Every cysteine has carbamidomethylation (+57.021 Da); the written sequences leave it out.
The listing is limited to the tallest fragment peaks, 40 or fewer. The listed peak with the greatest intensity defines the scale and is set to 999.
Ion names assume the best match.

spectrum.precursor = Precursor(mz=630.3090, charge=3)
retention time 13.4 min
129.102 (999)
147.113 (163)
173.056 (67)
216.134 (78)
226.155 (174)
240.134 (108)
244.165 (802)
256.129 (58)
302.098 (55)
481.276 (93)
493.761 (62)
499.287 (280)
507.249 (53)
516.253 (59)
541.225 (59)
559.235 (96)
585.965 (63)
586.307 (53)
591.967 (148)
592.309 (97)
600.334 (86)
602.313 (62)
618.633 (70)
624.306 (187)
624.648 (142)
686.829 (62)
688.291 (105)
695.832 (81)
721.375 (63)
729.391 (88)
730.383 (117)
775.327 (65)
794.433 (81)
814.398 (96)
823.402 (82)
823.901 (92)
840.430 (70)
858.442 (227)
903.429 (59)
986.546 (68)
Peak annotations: 147.113 (y1); 244.165 (y2); 499.287 (y5); 600.334 (y6); 493.761 (y9++); 591.967 (y16+++); 173.056 (b2); 302.098 (b3); 559.235 (b5); 516.253 (b9++); 129.102 (y1-H2O); 226.155 (y2-H2O); 481.276 (y5-H2O); 541.225 (b5-H2O); 507.249 (b9-H2O++); 624.306 (prec-H2O+++); 216.134 (internal-SK); 256.129 (internal-TPG)
Top candidate: DGEKEESKKEETPGTPK
Probability: 0.99
Competing matches: -
Mods: none; Molecular formula: C78H129N21O33; Cleavages seen: 10 of 16; Source protein: Translocation protein SEC62 (SEC62, Q99442); Position in protein: 144-160; Protein's organism: Homo sapiens; Precursor neutral mass: 1887.905 Da; Residues whose order the peaks leave open: K4-E5, E6-K8, P13-T15

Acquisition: Sampled organism(s): Homo sapiens. Conditions of this sample: clinical group: histologically normal; time: adult; material: adrenal gland; extract: SDS-PAGE gel protein fractionation; method: gel fractionation, LTQ Orbitrap Elite; fraction: 14. The enzyme used for digestion was trypsin. The spectra were recorded with HCD fragmentation.